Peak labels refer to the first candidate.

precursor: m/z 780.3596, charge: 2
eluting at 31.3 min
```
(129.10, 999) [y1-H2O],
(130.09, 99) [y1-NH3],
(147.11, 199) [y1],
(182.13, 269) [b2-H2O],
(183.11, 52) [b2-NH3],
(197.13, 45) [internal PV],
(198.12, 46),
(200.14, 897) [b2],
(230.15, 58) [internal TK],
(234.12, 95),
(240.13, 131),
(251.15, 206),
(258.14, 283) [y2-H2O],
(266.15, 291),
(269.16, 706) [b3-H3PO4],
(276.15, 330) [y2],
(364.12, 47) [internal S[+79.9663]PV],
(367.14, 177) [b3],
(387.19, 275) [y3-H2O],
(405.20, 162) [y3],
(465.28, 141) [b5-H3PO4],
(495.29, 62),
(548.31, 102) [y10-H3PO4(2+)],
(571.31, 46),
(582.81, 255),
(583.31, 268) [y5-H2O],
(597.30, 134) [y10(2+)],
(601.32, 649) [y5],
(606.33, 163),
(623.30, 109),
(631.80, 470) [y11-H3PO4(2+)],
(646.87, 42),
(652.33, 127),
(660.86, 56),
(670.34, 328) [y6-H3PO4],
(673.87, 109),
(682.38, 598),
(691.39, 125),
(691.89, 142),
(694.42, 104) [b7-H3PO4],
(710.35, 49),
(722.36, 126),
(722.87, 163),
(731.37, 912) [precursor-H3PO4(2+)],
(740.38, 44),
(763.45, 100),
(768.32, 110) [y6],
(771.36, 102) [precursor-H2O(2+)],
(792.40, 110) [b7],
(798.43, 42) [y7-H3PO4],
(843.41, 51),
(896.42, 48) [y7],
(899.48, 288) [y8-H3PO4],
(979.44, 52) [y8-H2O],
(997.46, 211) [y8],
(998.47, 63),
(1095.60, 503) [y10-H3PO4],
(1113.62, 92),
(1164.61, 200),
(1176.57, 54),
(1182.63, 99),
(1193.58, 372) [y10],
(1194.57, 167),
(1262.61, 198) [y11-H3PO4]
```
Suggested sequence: AKS[+79.9663]PVTKS[+79.9663]PVEEK [confident]
Neutral mass: 1558.705 Da; Order not fixed by the main ion series: A1-K2, P4-V5, P9-V10

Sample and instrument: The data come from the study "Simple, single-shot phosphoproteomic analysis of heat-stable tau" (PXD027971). The study covers Macaca mulatta and Rattus norvegicus. Conditions of this sample: material: dorsolateral prefrontal cortex; time: 15.5 years of age; age group: young; extract: heat-stable fraction, total lysate (unenriched). The protease used was trypsin. The spectra were recorded on Q Exactive.